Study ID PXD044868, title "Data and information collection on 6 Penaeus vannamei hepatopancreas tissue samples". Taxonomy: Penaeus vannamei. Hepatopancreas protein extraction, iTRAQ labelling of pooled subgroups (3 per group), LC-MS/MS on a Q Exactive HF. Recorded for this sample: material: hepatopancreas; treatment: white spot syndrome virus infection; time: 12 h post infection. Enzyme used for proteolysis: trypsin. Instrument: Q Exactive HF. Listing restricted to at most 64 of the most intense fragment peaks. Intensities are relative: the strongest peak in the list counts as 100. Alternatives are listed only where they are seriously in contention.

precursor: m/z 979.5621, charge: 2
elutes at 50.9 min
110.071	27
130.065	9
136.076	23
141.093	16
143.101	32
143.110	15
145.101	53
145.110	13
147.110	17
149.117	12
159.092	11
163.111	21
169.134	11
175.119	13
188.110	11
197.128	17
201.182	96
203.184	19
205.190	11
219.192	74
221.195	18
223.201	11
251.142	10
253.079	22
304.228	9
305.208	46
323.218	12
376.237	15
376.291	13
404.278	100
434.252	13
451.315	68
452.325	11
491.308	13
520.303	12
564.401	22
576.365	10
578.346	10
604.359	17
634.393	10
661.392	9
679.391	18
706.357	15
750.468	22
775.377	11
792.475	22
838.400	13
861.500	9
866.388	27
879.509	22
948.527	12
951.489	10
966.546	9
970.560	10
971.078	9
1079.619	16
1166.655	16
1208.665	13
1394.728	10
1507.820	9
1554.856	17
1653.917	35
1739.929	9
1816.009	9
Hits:
1. [+304.2054]-VSSTLSSLEGELK[+304.2054] | very strong, 99%
Modified residues: an iTRAQ 8-plex tag on the N-terminus and an iTRAQ 8-plex tag on K13
Elemental formula: C71[13C]14H148N20[15N]2O29
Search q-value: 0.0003
Neutral mass: 1957.110 Da
Order taken from the database: G10-E11
Matched peaks: 451.315 [y1]; 564.401 [y2]; 750.468 [y4]; 1166.655 [y8]; 1554.856 [y12]; 404.278 [b1]; 491.308 [b2]; 578.346 [b3]; 679.391 [b4]; 792.475 [b5]; 879.509 [b6]; 966.546 [b7]; 1079.619 [b8]; 1208.665 [b9]; 1394.728 [b11]; 1507.820 [b12]; 661.392 [b4-H2O]; 861.500 [b6-H2O]; 948.527 [b7-H2O]; 376.291 [a1]; 970.560 [p-H2O^2]